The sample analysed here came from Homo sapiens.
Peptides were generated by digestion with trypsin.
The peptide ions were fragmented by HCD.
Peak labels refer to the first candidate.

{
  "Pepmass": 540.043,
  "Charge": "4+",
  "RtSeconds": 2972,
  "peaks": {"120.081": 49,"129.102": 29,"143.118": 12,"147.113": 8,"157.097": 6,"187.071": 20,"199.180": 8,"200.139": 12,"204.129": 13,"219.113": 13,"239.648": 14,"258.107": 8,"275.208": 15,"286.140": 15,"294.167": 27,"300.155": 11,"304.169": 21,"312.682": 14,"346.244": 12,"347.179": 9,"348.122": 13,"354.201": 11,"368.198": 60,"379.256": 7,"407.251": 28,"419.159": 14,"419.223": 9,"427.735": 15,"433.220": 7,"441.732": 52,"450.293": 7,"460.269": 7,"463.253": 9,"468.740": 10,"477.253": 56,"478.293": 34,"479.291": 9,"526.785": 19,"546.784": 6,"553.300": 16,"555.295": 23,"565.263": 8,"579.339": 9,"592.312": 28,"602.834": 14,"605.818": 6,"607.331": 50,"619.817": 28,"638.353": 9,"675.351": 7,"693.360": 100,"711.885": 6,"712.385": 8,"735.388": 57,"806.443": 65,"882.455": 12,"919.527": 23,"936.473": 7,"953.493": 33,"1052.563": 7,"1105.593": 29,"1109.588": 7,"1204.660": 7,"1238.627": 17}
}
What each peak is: 147.113 is y1 +K, 275.208 is y2 +K, 346.244 is y3 +A, 592.312 is y5 +DM, 693.360 is y6 +T, 806.443 is y7 +I, 919.527 is y8 +I, 460.269 is y8++, 1105.593 is y10 +GE, 553.300 is y10++, 1204.660 is y11 +V, 602.834 is y11++, 638.353 is y12++ +A, 711.885 is y13++ +F, 294.167 is b2 +RH, 407.251 is b3 +L, 204.129 is b3++, 478.293 is b4 +A, 239.648 is b4++, 607.331 is b5 +E, 304.169 is b5++, 735.388 is b6 +Q, 368.198 is b6++, 882.455 is b7 +F, 441.732 is b7++, 953.493 is b8 +A, 477.253 is b8++, 1052.563 is b9 +V, 526.785 is b9++, 1109.588 is b10 +G, 555.295 is b10++, 1238.627 is b11 +E, 619.817 is b11++, 129.102 is y1-H2O, 675.351 is y6-H2O, 433.220 is b7-NH3++, 936.473 is b8-NH3, 468.740 is b8-NH3++, 546.784 is b10-NH3++, 379.256 is a3, 450.293 is a4, 579.339 is a5, 157.097 is internal VG, 187.071 is internal GE, 200.139 is internal AK, 219.113 is internal FA, 258.107 is internal EQ, 286.140 is internal VGE, 300.155 is internal GEI, 348.122 is internal TDM, 419.159 is internal TDMA, 120.081 is Imm-F, 712.385 is y13++ 13C
Best candidate: RHLAEQFAVGEIITDMAKK [0.99]
Calculated mass: 2156.1412 Da; Intensity explained: 91%; Protein's organism: Homo sapiens; Precursor neutral mass: 2156.143 Da